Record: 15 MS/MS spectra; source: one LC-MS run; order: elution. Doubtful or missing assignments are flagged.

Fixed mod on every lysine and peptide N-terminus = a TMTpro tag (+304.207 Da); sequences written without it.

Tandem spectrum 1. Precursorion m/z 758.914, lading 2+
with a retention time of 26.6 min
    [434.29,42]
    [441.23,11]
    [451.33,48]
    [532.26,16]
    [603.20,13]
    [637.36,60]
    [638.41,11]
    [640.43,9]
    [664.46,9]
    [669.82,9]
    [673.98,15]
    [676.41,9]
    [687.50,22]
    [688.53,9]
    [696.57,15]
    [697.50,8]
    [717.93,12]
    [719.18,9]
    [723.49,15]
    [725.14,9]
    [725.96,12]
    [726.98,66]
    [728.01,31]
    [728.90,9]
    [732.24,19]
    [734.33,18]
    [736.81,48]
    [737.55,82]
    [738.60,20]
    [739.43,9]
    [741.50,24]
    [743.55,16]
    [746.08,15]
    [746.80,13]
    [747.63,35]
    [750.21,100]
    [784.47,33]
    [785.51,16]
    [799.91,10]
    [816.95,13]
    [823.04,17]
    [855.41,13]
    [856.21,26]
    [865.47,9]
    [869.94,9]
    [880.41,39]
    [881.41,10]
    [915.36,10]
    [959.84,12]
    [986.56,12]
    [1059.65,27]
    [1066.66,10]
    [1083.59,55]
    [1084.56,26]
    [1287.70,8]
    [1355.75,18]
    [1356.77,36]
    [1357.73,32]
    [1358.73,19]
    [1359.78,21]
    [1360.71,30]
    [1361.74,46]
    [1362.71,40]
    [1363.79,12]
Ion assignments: nothing assigned
Best match: no confident match

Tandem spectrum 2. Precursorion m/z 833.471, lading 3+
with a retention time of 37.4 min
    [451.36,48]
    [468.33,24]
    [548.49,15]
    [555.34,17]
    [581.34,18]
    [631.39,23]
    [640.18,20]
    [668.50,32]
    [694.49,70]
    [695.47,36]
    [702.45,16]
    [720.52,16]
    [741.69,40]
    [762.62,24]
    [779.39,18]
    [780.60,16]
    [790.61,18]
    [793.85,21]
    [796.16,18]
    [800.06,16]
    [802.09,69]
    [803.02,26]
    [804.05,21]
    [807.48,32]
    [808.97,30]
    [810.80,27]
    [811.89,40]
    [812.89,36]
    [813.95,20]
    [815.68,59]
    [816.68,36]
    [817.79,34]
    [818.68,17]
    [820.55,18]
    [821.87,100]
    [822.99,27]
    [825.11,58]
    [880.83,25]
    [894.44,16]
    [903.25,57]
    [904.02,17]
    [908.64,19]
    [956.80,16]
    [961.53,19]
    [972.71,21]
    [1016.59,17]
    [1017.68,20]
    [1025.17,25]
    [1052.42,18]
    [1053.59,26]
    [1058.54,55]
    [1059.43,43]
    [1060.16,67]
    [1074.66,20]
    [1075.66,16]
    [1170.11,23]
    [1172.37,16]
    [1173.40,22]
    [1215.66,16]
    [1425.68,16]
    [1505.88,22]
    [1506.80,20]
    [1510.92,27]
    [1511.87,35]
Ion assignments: nothing assigned
Best match: no peptide assigned

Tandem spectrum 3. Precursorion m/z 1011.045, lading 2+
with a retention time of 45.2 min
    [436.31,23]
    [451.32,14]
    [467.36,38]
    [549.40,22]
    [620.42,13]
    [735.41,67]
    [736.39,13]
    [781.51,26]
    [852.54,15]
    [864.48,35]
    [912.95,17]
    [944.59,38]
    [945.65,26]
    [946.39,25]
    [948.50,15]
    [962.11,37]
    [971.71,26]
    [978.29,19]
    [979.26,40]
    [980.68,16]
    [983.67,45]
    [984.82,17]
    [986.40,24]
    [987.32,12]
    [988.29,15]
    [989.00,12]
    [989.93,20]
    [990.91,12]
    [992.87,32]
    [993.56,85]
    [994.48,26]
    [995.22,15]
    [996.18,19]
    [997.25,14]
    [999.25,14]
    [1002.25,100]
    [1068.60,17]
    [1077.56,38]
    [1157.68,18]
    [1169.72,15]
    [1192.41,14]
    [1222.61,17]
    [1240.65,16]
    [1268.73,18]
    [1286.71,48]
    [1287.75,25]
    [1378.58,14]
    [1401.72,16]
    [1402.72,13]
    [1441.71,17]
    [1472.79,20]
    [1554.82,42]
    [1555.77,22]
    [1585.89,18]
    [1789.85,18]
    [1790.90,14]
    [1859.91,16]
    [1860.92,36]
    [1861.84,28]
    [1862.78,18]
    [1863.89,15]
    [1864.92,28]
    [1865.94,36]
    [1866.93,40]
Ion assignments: nothing assigned
Best match: unidentified

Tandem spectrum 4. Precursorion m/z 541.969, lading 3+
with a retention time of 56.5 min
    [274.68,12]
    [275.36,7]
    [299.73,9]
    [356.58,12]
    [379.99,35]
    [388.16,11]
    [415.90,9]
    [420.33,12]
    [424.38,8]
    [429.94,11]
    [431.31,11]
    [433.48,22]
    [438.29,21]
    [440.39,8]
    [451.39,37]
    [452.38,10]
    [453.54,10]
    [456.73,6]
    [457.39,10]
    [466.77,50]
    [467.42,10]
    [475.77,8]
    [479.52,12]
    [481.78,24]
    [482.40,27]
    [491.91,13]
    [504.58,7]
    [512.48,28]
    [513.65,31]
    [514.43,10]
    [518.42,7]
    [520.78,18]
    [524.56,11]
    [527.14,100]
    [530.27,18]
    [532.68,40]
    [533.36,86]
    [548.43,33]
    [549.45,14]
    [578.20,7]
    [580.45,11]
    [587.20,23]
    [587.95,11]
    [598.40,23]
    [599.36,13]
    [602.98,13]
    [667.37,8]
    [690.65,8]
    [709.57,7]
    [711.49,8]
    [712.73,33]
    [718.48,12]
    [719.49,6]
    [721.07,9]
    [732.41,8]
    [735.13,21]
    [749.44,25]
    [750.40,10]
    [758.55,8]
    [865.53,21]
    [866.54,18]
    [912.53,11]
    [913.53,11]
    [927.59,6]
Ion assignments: nothing assigned
Best match: no confident match

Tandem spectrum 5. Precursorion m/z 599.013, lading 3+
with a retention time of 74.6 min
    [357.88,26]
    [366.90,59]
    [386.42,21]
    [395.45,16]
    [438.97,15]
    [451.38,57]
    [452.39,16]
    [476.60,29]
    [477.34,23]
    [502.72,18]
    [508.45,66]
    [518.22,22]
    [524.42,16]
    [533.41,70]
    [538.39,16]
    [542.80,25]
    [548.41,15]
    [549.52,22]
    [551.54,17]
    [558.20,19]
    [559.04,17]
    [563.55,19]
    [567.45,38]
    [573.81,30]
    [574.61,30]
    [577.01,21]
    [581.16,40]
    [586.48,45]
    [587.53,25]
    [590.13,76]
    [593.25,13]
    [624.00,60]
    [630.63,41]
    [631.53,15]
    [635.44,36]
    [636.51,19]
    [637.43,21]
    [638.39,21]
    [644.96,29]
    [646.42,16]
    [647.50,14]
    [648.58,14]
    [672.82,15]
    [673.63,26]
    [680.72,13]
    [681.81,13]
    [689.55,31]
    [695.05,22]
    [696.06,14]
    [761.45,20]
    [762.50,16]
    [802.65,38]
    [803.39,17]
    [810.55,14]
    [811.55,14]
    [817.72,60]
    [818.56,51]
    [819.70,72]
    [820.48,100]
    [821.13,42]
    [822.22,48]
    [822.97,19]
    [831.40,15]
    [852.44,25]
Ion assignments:
* 451.38 = y1
* 581.16 = b7 2+
* 635.44 = y3
* 761.45 = b4-H2O
* 636.51 = y3 isotope
* 452.39 = y1 isotope
* 538.39 = y2
* 672.82 = b9 2+
* 680.72 = y9 2+
* 593.25 = prec-H2O 3+
Best match: MVPFHFPPSK (about even)

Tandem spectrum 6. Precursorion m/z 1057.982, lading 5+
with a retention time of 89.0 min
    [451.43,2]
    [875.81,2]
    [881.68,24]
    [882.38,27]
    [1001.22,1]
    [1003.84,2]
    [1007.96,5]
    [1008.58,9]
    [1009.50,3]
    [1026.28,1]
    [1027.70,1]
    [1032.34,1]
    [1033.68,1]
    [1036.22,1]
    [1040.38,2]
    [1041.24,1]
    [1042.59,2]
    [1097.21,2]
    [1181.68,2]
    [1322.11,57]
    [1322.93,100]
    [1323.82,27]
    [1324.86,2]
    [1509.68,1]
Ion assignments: nothing assigned
Best match: none found

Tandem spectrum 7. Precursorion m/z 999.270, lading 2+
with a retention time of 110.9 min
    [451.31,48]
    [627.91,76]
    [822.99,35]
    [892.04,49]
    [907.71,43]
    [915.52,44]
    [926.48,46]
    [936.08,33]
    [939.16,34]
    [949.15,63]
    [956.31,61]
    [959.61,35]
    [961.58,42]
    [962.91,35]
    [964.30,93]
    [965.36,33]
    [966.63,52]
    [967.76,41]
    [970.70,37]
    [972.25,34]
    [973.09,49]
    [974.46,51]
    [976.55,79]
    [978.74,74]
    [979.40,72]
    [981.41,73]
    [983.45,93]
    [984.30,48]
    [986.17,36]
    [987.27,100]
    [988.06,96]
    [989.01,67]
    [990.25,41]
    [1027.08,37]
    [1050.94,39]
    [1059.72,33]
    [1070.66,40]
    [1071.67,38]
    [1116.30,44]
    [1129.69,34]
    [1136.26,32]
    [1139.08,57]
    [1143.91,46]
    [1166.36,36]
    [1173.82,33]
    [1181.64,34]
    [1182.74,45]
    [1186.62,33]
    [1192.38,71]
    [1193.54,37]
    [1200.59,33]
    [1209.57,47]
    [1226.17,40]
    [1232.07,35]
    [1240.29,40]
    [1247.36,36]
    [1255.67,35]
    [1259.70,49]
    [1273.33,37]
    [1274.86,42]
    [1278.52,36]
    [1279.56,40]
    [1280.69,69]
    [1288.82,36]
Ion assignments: nothing assigned
Best match: none found

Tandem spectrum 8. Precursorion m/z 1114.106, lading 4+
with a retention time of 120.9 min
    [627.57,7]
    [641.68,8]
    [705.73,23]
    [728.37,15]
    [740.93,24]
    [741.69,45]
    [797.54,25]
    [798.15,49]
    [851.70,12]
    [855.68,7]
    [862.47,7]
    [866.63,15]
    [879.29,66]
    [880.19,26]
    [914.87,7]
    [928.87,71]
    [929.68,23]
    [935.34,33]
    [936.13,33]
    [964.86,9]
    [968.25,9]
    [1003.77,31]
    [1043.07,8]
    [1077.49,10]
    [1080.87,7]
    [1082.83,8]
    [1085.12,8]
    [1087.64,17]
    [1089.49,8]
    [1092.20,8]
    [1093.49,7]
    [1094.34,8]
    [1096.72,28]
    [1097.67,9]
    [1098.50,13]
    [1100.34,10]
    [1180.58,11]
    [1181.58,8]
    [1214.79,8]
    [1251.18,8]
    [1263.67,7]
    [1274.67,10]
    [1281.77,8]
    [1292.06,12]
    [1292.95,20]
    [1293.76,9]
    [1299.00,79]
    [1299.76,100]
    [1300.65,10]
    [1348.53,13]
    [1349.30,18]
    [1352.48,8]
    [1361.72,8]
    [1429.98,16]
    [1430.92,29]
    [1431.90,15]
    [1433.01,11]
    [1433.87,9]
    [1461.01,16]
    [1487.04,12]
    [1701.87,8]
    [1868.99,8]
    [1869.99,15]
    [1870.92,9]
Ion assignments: nothing assigned
Best match: unassigned

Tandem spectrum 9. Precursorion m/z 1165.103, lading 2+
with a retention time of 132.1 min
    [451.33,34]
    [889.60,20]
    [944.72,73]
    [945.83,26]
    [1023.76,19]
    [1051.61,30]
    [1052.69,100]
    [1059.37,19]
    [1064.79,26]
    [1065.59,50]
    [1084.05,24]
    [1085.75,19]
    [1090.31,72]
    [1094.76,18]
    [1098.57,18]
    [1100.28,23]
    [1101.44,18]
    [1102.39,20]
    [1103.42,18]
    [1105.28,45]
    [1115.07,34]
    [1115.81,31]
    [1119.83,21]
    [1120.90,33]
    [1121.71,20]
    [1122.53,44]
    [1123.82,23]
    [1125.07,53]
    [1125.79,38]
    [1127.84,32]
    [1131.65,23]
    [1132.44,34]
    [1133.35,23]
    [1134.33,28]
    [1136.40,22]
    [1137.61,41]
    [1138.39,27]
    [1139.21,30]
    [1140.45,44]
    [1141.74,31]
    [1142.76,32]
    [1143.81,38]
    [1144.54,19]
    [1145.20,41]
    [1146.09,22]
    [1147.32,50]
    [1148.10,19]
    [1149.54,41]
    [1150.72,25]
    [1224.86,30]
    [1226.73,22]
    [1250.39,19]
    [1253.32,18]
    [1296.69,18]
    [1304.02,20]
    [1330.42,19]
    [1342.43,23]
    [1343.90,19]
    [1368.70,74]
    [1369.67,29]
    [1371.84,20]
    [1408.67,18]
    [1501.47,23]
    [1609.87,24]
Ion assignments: nothing assigned
Best match: no peptide assigned

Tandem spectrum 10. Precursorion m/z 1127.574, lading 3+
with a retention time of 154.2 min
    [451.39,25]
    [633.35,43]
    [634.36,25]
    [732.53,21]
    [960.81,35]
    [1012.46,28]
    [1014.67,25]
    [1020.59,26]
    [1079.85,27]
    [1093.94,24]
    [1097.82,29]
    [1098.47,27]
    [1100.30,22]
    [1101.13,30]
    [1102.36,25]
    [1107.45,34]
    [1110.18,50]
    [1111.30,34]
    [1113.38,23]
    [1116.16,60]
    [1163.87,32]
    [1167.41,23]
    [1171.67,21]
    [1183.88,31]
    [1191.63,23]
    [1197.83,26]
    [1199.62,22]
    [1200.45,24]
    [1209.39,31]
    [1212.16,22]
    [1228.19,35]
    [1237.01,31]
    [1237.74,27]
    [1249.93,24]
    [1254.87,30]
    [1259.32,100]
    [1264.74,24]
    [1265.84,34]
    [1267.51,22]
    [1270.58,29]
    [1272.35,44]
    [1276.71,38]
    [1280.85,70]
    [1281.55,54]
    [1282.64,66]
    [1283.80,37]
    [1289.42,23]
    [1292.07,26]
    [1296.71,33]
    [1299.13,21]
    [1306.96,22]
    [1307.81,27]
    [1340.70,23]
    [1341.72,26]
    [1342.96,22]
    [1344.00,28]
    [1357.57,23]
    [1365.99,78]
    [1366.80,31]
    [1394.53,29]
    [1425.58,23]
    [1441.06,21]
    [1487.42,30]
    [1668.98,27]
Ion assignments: nothing assigned
Best match: unidentified

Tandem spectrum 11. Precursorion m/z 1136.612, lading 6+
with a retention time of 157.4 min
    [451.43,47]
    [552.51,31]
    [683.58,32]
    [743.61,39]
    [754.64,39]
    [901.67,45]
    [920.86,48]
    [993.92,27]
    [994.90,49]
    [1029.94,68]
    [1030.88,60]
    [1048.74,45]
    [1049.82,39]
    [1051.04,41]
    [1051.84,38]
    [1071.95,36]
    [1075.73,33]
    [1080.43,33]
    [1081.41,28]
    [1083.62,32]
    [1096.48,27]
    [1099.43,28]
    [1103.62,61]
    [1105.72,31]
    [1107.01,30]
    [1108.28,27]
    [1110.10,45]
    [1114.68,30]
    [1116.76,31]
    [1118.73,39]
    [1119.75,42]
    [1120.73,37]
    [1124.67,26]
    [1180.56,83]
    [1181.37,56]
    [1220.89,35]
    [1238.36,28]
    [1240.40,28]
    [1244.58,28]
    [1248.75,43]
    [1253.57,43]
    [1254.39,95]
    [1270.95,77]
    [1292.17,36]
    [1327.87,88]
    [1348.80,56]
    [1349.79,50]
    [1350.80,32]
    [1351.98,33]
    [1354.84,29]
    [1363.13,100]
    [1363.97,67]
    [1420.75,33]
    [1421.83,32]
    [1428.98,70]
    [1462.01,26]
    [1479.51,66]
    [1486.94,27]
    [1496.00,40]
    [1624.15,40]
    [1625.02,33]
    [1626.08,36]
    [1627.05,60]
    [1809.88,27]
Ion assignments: nothing assigned
Best match: none found

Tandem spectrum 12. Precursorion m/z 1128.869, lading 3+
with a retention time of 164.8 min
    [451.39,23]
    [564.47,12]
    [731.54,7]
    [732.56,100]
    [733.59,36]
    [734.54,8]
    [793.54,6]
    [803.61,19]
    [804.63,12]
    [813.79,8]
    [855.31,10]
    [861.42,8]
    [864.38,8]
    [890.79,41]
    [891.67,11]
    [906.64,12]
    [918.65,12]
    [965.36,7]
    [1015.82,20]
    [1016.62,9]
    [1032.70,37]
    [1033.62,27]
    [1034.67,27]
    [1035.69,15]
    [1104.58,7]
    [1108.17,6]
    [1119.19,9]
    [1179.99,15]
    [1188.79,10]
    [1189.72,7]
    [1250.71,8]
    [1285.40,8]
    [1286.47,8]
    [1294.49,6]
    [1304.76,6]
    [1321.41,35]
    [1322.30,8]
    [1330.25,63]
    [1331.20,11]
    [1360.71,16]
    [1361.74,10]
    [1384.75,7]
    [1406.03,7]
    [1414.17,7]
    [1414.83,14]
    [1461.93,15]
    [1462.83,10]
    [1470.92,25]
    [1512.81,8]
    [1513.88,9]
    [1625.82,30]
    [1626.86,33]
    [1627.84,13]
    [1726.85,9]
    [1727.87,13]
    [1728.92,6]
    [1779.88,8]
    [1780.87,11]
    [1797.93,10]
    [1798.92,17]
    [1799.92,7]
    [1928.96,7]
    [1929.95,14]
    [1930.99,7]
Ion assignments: nothing assigned
Best match: no confident match

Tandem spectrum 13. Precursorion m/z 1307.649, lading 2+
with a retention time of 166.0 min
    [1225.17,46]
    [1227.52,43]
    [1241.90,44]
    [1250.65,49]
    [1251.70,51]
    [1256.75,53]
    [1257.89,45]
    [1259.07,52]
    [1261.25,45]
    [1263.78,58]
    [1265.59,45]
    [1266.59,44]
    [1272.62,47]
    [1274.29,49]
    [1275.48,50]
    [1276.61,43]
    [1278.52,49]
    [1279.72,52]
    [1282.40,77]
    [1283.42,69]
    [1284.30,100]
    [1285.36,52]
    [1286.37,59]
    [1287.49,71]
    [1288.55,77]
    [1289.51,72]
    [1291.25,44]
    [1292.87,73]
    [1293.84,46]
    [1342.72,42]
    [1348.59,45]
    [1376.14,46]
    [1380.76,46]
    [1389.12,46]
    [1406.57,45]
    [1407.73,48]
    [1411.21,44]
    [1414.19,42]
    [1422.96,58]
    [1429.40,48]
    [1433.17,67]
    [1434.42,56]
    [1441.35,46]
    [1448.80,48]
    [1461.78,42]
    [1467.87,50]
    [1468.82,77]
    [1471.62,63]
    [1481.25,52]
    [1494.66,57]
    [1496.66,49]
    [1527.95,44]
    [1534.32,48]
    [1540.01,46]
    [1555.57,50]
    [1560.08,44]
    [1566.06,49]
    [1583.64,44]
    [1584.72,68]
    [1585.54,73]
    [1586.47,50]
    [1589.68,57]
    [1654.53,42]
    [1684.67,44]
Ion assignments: nothing assigned
Best match: unidentified

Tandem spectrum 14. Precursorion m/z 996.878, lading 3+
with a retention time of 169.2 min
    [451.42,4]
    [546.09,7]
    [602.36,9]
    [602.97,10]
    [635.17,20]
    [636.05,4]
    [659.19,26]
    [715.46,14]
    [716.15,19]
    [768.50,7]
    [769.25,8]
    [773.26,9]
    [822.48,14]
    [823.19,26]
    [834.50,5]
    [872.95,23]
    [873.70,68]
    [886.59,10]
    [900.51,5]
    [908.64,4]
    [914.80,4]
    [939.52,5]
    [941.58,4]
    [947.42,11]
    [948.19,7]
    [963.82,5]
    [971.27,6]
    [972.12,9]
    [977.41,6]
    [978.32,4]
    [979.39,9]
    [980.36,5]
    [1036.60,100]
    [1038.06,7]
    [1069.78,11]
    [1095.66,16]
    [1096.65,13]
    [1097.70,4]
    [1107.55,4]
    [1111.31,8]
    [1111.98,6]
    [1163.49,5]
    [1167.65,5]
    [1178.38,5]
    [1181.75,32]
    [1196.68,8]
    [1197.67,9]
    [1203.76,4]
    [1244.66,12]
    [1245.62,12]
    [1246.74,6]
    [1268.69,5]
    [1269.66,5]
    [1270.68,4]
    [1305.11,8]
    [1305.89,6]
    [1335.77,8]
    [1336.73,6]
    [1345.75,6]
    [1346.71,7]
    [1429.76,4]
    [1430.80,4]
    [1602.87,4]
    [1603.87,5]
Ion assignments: nothing assigned
Best match: no peptide assigned

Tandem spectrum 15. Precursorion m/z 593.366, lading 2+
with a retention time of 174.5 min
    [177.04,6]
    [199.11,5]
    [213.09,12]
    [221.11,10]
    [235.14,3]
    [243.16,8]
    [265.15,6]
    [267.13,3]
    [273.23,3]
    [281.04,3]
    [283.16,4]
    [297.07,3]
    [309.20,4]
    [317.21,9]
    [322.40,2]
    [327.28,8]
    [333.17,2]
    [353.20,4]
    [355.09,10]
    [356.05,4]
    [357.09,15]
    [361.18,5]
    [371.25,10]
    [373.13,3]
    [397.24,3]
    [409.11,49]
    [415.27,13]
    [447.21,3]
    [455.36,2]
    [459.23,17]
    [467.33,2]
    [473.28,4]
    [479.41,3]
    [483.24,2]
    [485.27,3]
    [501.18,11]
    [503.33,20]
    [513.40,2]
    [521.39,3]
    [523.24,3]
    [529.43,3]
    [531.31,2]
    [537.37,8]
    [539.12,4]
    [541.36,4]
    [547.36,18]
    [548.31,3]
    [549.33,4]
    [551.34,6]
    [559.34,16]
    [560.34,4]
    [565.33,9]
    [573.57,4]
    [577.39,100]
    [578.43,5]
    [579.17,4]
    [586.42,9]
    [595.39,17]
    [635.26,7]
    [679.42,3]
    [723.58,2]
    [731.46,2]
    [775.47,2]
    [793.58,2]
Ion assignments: nothing assigned
Best match: no reliable match

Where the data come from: Species: Homo sapiens. Conditions of this sample: strain: HEK293T; material: cultured cells; extract: AHA-labelled newly synthesized proteins, streptavidin enrichment. Proteins were proteolysed with trypsin. Mass spectrometer: Orbitrap Fusion Lumos. Fragmentation method: CID. Fragment tolerance: 0.5 m/z.